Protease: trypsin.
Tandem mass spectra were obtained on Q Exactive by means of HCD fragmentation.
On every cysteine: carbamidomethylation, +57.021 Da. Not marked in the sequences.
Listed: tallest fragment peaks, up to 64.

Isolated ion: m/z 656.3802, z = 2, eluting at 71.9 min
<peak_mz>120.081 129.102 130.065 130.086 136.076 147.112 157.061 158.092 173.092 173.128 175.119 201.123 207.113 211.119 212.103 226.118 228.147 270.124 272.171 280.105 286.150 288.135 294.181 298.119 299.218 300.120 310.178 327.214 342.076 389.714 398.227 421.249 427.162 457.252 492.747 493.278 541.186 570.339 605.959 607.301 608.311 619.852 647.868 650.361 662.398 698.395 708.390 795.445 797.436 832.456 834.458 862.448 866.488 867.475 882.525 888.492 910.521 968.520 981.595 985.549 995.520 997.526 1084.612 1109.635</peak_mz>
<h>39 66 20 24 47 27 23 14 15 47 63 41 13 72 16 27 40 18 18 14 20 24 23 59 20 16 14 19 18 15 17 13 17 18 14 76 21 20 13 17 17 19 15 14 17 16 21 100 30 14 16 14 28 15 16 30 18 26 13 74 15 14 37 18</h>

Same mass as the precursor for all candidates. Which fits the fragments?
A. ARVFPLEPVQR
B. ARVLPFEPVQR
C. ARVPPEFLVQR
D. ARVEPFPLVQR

Option: C; peptide: ARVPPEFLVQR.

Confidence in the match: near certain
Explained peaks: [(120.081, "immonium F"), (158.092, "y1-NH3"), (175.119, "y1"), (211.119, "b2-NH3"), (228.147, "b2"), (286.150, "y2-NH3"), (294.181, "int(VPP)"), (299.218, "a3"), (327.214, "b3"), (493.278, "y8++"), (647.868, "precursor-NH3++"), (650.361, "b6"), (662.398, "y5"), (797.436, "b7"), (882.525, "a8"), (888.492, "y7"), (910.521, "b8"), (968.520, "y8-NH3"), (985.549, "y8"), (1084.612, "y9")]